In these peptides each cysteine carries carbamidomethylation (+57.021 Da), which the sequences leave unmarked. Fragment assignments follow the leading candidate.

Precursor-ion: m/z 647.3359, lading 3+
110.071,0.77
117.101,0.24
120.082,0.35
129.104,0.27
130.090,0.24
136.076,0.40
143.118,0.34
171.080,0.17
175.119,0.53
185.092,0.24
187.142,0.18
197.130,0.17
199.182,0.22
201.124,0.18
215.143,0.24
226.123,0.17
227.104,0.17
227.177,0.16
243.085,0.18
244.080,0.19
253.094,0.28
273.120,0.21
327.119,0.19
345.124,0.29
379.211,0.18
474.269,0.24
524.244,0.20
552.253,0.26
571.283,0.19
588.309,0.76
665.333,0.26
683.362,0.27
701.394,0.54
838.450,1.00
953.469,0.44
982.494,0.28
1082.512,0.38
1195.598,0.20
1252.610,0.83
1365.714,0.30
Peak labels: y7 at 838.450, y11 at 1252.610, Imm-H at 110.071, y5 at 588.309, y6 at 701.394, y1 at 175.119, y8 at 953.469, y9 at 1082.512, y12 at 1365.714, int(DH) at 253.094, y12²⁺ at 683.362, y4 at 474.269, int(LL-CO) at 199.182, y2-NH3 at 273.120, y10 at 1195.598, y5-NH3 at 571.283, int(LL) at 227.177
Suggested sequence: VCTTLLGLEDHLNALDR
Match probability: 0.98
Modifications: only the fixed ones | Formula: C82H138N24O28S | Precursor mass error: +1.3 ppm | Share of listed intensity explained: 57% | Protein match: Triokinase/FMN cyclase (TKFC, G1SFW1) | Protein positions: 381-397 | Organism: Oryctolagus cuniculus | Stretches of unproven order: V1-L5, A14-D16

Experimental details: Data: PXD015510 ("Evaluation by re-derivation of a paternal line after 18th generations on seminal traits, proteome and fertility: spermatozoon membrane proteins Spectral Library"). The sample under study is from Oryctolagus cuniculus cuniculus. Sample conditions: strain: paternal line R; material: spermatozoa. Proteins were cut into peptides with trypsin. The instrument in this experiment was TripleTOF 5600.